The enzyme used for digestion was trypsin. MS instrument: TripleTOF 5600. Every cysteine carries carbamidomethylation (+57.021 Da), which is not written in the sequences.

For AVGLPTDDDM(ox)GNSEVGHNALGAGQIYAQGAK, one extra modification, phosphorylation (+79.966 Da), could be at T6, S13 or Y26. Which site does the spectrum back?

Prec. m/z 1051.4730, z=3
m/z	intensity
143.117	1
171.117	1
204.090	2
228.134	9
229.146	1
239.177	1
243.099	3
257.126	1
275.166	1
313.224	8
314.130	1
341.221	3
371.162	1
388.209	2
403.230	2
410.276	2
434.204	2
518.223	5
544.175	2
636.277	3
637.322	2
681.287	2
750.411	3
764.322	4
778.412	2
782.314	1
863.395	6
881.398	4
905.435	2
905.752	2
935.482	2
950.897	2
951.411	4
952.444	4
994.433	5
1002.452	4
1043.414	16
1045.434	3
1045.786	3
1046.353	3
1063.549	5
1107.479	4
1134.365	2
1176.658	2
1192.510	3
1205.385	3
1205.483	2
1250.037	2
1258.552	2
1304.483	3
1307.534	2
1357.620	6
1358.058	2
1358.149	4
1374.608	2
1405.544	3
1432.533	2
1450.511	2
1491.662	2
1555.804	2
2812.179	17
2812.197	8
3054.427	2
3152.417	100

The evidence from y(23) 2+ at 1192.510 and y(25) 2+ at 1307.534 fits S13 and not T6. Putting the modification on S13 matches y(7) at 750.411, b(20) 2+ at 1045.434 and y(11) at 1063.549; putting it on Y26 does not. The modified site is S13, giving AVGLPTDDDM(ox)GNS(ph)EVGHNALGAGQIYAQGAK.

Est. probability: 98%
Annotation:
| m/z | ion |
|---|---|
| 143.117 | a(2) |
| 228.134 | b(3) |
| 257.126 | int. AGQ |
| 275.166 | y(3) |
| 313.224 | a(4) |
| 341.221 | b(4) |
| 403.230 | y(4) |
| 637.322 | y(6) |
| 750.411 | y(7) |
| 778.412 | y(16) 2+ |
| 935.482 | y(9) |
| 1045.434 | b(20) 2+ |
| 1045.786 | p-NH3 3+ |
| 1063.549 | y(11) |
| 1176.658 | y(12) |
| 1192.510 | y(23) 2+ |
| 1250.037 | y(24) 2+ |
| 1258.552 | b(25) 2+ |
| 1307.534 | y(25) 2+ |
| 1357.620 | y(27)-H3PO4 2+ |
| 1358.058 | y(26) 2+ |
| 1491.662 | y(29) 2+ |
| 1555.804 | y(16) |
| 2812.197 | y(27) |
| 3152.417 | p |